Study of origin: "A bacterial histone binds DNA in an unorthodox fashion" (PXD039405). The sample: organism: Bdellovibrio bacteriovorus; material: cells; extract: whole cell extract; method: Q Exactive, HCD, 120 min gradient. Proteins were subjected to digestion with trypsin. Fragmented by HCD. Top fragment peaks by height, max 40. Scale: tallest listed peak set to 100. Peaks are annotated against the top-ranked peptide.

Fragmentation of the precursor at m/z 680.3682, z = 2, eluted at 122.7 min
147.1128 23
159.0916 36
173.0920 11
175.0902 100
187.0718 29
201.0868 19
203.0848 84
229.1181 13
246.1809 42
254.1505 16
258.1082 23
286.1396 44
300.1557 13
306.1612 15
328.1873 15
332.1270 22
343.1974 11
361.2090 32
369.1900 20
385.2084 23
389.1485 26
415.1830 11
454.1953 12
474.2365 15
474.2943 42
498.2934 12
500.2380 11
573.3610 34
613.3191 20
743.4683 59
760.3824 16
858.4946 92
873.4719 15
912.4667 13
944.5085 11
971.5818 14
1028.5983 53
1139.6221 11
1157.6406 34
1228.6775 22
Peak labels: 147.11 = y1, 246.18 = y2, 361.21 = y3, 474.29 = y4, 573.36 = y5, 743.47 = y7, 858.49 = y8, 971.58 = y9, 1028.60 = y10, 1157.64 = y11, 1228.68 = y12, 203.08 = b2, 332.13 = b3, 389.15 = b4, 343.20 = y3-H2O, 1139.62 = y11-H2O, 175.09 = a2, 173.09 = internal AE-CO, 201.09 = internal AE, 229.12 = internal ID, 258.11 = internal AEG, 300.16 = internal EGI, 328.19 = internal VLD, 385.21 = internal DGLV
Interpretation: MAEGIDGLVLDVK (90%)
PTMs: none | Molecular formula: C59H102N14O20S | Matched intensity: 73% | Bond coverage: 11 of 12 | From protein: thymidine phosphorylase (B9G79_00445, A0A1Z3N3V4) | Order not fixed by the main ion series: G7-L8
Another precursor seems to contribute: DAVEALAEDALNK [z=2] - 187.07 = b2, 286.14 = b3, 415.18 = b4, 760.38 = y7, 873.47 = y8, 944.51 = y9